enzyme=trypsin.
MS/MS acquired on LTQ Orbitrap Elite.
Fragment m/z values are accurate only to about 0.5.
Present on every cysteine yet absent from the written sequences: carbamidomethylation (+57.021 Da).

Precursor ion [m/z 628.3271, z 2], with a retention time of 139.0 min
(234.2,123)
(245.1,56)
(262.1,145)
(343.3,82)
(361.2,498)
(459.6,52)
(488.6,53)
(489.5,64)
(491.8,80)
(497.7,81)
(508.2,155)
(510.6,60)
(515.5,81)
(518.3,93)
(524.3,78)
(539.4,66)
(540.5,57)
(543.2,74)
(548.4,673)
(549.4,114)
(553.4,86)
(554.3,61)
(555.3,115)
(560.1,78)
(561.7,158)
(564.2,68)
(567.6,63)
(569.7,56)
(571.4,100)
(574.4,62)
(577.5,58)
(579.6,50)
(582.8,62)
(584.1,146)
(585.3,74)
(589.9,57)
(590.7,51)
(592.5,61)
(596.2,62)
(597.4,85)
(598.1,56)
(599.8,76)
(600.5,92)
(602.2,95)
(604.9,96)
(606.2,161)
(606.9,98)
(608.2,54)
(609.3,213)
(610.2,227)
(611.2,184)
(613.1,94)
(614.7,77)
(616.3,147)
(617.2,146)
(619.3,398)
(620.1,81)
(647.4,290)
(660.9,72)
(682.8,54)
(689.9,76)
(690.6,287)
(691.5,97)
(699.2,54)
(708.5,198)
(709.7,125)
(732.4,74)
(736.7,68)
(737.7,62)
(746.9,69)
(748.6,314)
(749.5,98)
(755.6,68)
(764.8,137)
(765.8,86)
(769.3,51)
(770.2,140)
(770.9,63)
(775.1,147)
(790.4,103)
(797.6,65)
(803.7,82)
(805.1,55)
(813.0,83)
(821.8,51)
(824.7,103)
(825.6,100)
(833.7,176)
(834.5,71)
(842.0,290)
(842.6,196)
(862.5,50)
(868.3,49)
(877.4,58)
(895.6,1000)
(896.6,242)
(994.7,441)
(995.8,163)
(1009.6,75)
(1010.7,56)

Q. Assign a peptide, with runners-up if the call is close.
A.
- NFVFTVPEFR (99%)

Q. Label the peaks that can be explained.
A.
* 234.2 = a2
* 245.1 = b2-NH3
* 262.1 = b2
* 343.3 = b3-H2O
* 361.2 = b3
* 508.2 = b4
* 548.4 = y4
* 549.4 = y4 isotope
* 571.4 = y9 2+
* 609.3 = b5
* 619.3 = precursor-H2O 2+
* 647.4 = y5
* 708.5 = b6
* 748.6 = y6
* 749.5 = y6 isotope
* 895.6 = y7
* 896.6 = y7 isotope
* 994.7 = y8
* 995.8 = y8 isotope

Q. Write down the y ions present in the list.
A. y4, y5, y6, y7, y8 and y9.

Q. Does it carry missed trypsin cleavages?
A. The peptide contains none.

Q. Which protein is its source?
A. Collagen alpha-3(VI) chain (COL6A3, A0A8D0XST9), residues 396 to 405; it is shared, with other genes numbering 40.